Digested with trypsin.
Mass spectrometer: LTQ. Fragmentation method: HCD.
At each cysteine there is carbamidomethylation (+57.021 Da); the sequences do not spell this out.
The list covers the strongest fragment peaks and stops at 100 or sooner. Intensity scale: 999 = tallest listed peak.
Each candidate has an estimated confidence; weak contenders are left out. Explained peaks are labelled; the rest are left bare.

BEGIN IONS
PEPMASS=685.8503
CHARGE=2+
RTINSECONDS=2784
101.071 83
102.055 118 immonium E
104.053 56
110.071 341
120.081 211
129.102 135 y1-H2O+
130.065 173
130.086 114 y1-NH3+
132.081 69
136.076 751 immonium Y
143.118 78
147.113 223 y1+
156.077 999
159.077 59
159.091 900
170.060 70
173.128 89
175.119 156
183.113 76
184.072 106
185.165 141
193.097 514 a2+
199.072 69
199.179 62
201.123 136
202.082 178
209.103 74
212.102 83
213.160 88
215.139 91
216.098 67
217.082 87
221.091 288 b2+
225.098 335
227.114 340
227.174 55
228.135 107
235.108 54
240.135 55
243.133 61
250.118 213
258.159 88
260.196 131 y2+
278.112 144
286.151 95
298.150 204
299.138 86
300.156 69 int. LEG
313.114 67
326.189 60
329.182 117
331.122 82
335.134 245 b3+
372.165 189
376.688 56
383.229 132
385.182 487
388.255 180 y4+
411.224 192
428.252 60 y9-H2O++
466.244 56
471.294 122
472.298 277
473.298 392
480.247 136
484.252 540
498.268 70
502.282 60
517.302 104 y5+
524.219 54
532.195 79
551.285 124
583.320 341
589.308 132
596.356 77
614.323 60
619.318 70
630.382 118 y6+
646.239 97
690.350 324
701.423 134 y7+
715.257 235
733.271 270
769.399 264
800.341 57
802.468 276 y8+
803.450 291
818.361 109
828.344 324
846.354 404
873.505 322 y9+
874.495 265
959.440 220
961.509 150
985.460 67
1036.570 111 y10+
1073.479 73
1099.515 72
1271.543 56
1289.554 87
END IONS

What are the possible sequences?
GYNYATALEGALK
Chance of being right: 0.99

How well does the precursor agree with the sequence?
Calculated m/z 685.8512 implies an error of -1.3 ppm.